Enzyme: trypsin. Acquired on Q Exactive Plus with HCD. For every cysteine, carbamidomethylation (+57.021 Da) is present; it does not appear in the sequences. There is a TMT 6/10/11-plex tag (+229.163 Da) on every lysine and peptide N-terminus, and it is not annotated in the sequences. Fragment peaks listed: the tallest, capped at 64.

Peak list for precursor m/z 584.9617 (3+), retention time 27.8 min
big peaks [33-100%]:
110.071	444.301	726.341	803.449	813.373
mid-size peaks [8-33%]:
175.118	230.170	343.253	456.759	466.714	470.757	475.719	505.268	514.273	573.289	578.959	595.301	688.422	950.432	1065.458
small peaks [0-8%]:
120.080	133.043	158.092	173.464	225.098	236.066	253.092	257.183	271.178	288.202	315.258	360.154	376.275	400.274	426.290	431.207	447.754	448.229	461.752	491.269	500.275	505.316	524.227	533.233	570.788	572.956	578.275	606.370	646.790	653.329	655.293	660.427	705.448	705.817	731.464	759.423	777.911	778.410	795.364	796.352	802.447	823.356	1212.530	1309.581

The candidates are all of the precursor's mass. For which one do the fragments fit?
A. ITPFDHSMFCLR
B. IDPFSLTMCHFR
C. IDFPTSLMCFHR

The answer is A.

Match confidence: 0.99
Fragment annotation:
- y1+ +R, 175.12
- y2+ +L, 288.20
- y3+ +C, 448.23
- y4+ +F, 595.30
- y5+ +M, 726.34
- y6+ +S, 813.37
- y7+ +H, 950.43
- y7++, 475.72
- y8+ +D, 1065.46
- y8++, 533.23
- y9+ +F, 1212.53
- y10+ +P, 1309.58
- y10++, 655.29
- y11++ +T, 705.82
- b1+ +I, 343.25
- b2+ +T, 444.30
- b4+ +PF, 688.42
- b5+ +D, 803.45
- b6++ +H, 470.76
- b7++ +S, 514.27
- b9++ +MF, 653.33
- y1-NH3+, 158.09
- y2-NH3+, 271.18
- y3-NH3+, 431.21
- y4-NH3+, 578.28
- y6-H2O+, 795.36
- y6-NH3+, 796.35
- y7-H2O++, 466.71
- y8-H2O++, 524.23
- b2-H2O+, 426.29
- b6-H2O++, 461.75
- b7-H2O++, 505.27
- b8-H2O++, 570.79
- a1+, 315.26
- a4+, 660.43
- precursor-H2O+++, 578.96
- int(HS), 225.10
- int(DH), 253.09
- int(PFD), 360.15
- H immonium, 110.07
- F immonium, 120.08
- C(cam) immonium, 133.04
- whole tag, 230.17